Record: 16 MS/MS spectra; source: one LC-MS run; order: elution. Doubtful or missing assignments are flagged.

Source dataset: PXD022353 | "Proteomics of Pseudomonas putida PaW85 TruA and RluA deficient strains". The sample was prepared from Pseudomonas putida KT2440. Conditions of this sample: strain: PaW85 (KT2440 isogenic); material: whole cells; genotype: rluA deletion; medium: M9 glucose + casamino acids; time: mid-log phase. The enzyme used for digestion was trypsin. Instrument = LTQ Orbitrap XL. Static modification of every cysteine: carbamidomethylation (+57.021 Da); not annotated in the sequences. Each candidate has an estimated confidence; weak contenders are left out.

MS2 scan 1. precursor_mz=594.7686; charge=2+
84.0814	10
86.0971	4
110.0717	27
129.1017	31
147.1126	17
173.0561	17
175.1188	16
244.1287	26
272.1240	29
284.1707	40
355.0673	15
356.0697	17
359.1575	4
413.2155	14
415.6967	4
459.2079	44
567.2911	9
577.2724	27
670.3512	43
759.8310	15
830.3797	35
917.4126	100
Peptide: N(deam)GVSCGSIEHK - low, 50% or N(deam)GVSCGSLEHK - low, 50%
What each peak is, assuming the first: 917.4126 y(8) | 459.2079 y(8)++ | 670.3512 y(6) | 284.1707 y(2) | 830.3797 y(7) | 129.1017 y(1)-H2O | 272.1240 b(3) | 110.0717 imm. H | 244.1287 a(3) | 173.0561 b(2) | 147.1126 y(1) | 413.2155 y(3) | 84.0814 imm. K-NH3 | 359.1575 b(4) | 86.0971 imm. L/I | 415.6967 y(7)++

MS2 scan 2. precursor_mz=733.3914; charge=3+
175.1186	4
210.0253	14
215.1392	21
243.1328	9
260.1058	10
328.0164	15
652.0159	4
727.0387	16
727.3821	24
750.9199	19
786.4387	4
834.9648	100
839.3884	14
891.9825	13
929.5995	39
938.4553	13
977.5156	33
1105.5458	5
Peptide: LEGNNPAGSVKDRPALSMIAR with an M+2 precursor - fairly high, 90%
What each peak is: 834.9648 y(16)++ | 977.5156 y(19)++ | 215.1392 a(2) | 750.9199 y(14)++ | 727.0387 parent-NH3+++ | 891.9825 y(17)++ | 243.1328 b(2) | 652.0159 y(19)+++ | 175.1186 y(1) | 786.4387 y(15)++

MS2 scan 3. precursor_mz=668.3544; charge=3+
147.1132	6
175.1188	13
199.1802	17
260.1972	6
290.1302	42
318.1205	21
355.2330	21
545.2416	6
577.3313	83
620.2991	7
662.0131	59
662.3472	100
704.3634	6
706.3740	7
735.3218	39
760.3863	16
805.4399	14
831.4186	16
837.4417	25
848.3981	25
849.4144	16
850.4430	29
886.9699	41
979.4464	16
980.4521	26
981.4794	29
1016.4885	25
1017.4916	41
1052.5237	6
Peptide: QTVGERPVMAQVEPGYLK with an M+1 precursor - fairly high, 90%
What each peak is: 662.3472 parent-NH3+++ | 577.3313 y(5) | 662.0131 parent-H2O+++ | 886.9699 y(16)++ | 850.4430 b(8)-NH3 | 981.4794 b(9)-NH3 | 837.4417 y(15)++ | 805.4399 y(7) | 706.3740 y(6) | 704.3634 b(13)-H2O++ | 147.1132 y(1) | 1052.5237 b(10)-NH3 | 260.1972 y(2)

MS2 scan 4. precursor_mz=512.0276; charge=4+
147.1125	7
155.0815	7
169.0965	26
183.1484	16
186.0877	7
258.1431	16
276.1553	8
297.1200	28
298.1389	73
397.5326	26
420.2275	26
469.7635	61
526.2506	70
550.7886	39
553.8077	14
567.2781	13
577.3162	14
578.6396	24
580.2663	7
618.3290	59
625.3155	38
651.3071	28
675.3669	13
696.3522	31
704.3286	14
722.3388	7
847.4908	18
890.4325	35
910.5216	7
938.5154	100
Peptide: GVIREHFVPAEIAVSYEK with an M+1 precursor - high, 99%
What each peak is: 938.5154 b(8) | 298.1389 PAE internal | 526.2506 y(4) | 469.7635 b(8)++ | 618.3290 b(11)++ | 625.3155 y(5) | 696.3522 y(6) | 420.2275 b(7)++ | 169.0965 PA internal | 258.1431 y(2)-H2O | 553.8077 b(10)++ | 276.1553 y(2) | 147.1125 y(1) | 910.5216 a(8)

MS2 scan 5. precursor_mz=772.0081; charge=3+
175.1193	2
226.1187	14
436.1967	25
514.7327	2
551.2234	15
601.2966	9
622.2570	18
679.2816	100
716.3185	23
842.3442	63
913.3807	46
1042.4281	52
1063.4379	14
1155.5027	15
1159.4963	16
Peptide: SKNN(deam)GVDPQSMIEAYGADTCR - medium, 80% or SKN(deam)NGVDPQSMIEAYGADTCR - very low, 15%
What each peak is, assuming the first: 679.2816 y(6) | 842.3442 y(7) | 1042.4281 y(9) | 913.3807 y(8) | 436.1967 y(3) | 716.3185 b(7) | 622.2570 y(5) | 1159.4963 b(11) | 551.2234 y(4) | 1155.5027 y(10) | 226.1187 PQ internal | 601.2966 b(6) | 175.1193 y(1) | 514.7327 b(10)++

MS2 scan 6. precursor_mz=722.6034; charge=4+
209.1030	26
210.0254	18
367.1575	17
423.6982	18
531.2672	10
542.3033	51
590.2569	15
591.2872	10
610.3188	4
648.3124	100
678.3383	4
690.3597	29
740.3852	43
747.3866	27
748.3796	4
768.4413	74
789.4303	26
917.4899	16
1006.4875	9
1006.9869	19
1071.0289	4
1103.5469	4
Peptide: M(ox)RHYEIIFLVHPDQSEQVGGMVER with an M+1 precursor - medium, 70% or M(ox)RHYEIIFLVHPDQ(deam)SEQVGGMVER - very low, 10% or M(ox)RHYEIIFLVHPDQSEQ(deam)VGGMVER - very low, 10%
What each peak is, assuming the first: 648.3124 y(6) | 747.3866 y(7) | 1006.9869 b(16)++ iso1 | 423.6982 b(6)++ | 367.1575 b(5)++ | 591.2872 y(5) | 1006.4875 b(16)++ | 610.3188 b(9)++

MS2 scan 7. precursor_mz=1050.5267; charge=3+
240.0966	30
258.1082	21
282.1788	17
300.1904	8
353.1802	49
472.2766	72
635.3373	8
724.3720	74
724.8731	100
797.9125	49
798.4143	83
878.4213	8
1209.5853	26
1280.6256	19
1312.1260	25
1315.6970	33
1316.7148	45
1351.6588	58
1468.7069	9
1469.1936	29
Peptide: IVSVQSGNWEIDKGNAVAASMLNEYPDLK with an M+1 precursor - low, 50% or IVSVQSGNWEIDKGN(deam)AVAASMLNEYPDLK - very low, 20% or IVSVQSGN(deam)WEIDKGNAVAASMLNEYPDLK - very low, 15% or anything else - very low, 15%
What each peak is, assuming the first: 472.2766 y(4) | 1351.6588 y(12) | 1209.5853 y(10) | 1280.6256 y(11) | 282.1788 b(3)-H2O | 1468.7069 y(27)++ | 878.4213 y(7) | 635.3373 y(5) | 300.1904 b(3)

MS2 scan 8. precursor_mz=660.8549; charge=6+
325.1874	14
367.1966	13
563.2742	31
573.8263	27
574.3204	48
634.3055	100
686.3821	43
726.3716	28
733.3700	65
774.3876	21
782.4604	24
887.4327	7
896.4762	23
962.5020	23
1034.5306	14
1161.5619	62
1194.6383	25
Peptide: LAALKPGMPWEPGVALTPLPEPGKVDYLDGLVADATEK with an M+1 precursor - low, 60% or anything else - low, 40%
What each peak is: 634.3055 y(6) | 733.3700 y(7) | 563.2742 y(5) | 1194.6383 b(11) | 782.4604 b(8) | 325.1874 PGVA internal | 367.1966 y(7)++ | 887.4327 y(17)-NH3++

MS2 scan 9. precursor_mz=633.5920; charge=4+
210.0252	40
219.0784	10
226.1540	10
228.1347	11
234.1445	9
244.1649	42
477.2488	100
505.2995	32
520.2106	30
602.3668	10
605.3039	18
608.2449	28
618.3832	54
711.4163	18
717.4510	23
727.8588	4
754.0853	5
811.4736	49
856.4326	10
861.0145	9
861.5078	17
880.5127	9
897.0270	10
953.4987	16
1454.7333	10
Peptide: VQEVIDRLEWEGPVYVISAISK with an M+1 precursor - fairly high, 90%
What each peak is: 618.3832 y(6) | 505.2995 y(5) | 717.4510 y(7) | 228.1347 b(2) | 1454.7333 b(12) | 234.1445 y(2) | 880.5127 y(8) | 727.8588 b(12)++

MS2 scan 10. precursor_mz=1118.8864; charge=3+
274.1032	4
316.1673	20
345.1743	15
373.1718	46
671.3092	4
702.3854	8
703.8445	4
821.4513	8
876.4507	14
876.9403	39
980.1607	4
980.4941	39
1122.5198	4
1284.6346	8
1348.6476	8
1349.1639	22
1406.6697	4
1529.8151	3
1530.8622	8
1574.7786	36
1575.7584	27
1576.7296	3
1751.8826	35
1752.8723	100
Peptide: MLALAGTPLGM(ox)NFAFLDPAPDACAAPLGEHLR with an M+1 precursor - low, 55% or MLALAGTPLGM(ox)DFAFLDPAPDACAAPLGEHLR - very low, 5% or anything else - low, 40%
What each peak is, assuming the first: 1574.7786 y(15) | 316.1673 b(3) | 1348.6476 y(25)++ | 821.4513 y(7) | 703.8445 y(13)++ | 1406.6697 y(13)

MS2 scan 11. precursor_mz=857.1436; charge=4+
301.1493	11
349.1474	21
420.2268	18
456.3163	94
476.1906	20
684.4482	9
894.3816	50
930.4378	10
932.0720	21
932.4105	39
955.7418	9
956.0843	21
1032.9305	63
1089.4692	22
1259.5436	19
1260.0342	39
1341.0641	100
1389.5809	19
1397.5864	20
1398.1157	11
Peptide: VSNFLALYN(-nh3)GWINEASHHSDEQSGWFFMR - very low, 35% or anything else - medium, 65%
What each peak is: 1341.0641 y(22)++ | 1032.9305 y(17)++ | 894.3816 y(22)+++ | 1260.0342 y(21)++ iso1 | 932.4105 y(23)+++ iso1 | 1089.4692 y(18)++ | 956.0843 y(24)+++ iso1 | 349.1474 SNF internal | 932.0720 y(23)+++ | 1397.5864 y(23)++ | 1259.5436 y(21)++ | 1389.5809 y(11) | 301.1493 b(3) | 930.4378 y(7) | 955.7418 y(24)+++

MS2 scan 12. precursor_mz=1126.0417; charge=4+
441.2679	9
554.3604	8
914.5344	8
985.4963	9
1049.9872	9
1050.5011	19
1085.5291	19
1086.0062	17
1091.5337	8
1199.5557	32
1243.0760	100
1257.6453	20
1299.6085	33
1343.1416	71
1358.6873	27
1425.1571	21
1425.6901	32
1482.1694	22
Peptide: LIVDLMYEGGIANM(ox)NYSISNNAEYGEYVTGPEVINEESRK with an M+3 precursor - medium, 65% or LIVDLM(ox)YEGGIANMNYSISNNAEYGEYVTGPEVINEESRK with an M+3 precursor - very low, 20% or anything else - very low, 15%
What each peak is, assuming the first: 1243.0760 y(22)++ | 1343.1416 y(24)++ | 1299.6085 y(23)++ | 1199.5557 y(21)++ | 1358.6873 y(12) | 1257.6453 y(11) | 1085.5291 y(19)++ | 441.2679 b(4) | 1049.9872 y(18)++ | 985.4963 y(17)++ | 554.3604 b(5) | 1091.5337 b(10)

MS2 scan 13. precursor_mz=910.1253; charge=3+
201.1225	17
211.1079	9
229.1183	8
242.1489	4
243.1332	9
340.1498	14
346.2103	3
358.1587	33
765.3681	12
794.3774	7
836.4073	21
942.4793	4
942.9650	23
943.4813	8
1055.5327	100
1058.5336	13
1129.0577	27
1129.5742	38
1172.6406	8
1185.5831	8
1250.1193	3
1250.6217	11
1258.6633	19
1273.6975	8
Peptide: EVELFPEWYVGRELGLTFTDAQK with an M+1 precursor - medium, 65% or EVELFPEWYVGRELGLTFSEAQK with an M+1 precursor - very low, 25%
What each peak is, assuming the first: 1055.5327 y(18)++ | 358.1587 b(3) | 1129.0577 y(19)++ | 201.1225 a(2) | 340.1498 b(3)-H2O | 1250.6217 y(21)++ iso1 | 211.1079 b(2)-H2O | 243.1332 EL internal | 229.1183 b(2) | 1185.5831 y(20)++ | 942.4793 y(16)++ | 1250.1193 y(21)++ | 346.2103 y(3)

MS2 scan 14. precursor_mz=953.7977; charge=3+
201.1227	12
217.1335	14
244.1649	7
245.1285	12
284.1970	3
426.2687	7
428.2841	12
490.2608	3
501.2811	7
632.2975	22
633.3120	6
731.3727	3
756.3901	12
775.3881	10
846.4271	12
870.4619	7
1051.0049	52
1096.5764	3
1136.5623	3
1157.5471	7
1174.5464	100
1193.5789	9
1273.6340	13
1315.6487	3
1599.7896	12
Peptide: DIPFNGLPWFFDHAETITPENIER with an M+1 precursor - low, 40% or LDMLNGDANGLPPLHRDMHVETWAR with an M+1 precursor - very low, 15% or anything else - low, 45%
What each peak is, assuming the first: 201.1227 a(2) | 1193.5789 y(20)++ | 1136.5623 y(19)++ | 1315.6487 y(22)++

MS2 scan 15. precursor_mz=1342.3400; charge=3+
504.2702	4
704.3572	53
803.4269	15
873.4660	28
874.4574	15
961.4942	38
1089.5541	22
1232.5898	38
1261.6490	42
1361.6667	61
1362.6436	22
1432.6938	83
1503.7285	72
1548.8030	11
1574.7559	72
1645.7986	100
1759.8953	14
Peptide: KAGSSLESITSTVSSIQSM(ox)NQQIAAAAEQQSAVAEEISR with an M+1 precursor - low, 50% or anything else - low, 50%
What each peak is: 704.3572 y(6) | 1261.6490 b(13) | 961.4942 y(9) | 873.4660 b(9) | 1089.5541 y(10) | 803.4269 y(7) | 874.4574 y(8) | 1548.8030 b(16) | 504.2702 y(4)

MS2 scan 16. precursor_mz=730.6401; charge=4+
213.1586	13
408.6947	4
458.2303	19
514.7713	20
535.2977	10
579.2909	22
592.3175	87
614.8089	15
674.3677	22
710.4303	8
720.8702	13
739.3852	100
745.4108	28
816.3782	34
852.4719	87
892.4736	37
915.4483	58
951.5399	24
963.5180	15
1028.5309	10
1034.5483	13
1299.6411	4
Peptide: VIGGGVGGITESDANLALASNAVLFGFNVR with an M+1 precursor - low, 45% or VVAGGVGGITESDANLALASNAVLFGFNVR with an M+1 precursor - very low, 10% or anything else - low, 45%
What each peak is, assuming the first: 739.3852 y(6) | 592.3175 y(5) | 852.4719 y(7) | 951.5399 y(8) | 213.1586 b(2) | 535.2977 y(4) | 710.4303 b(9)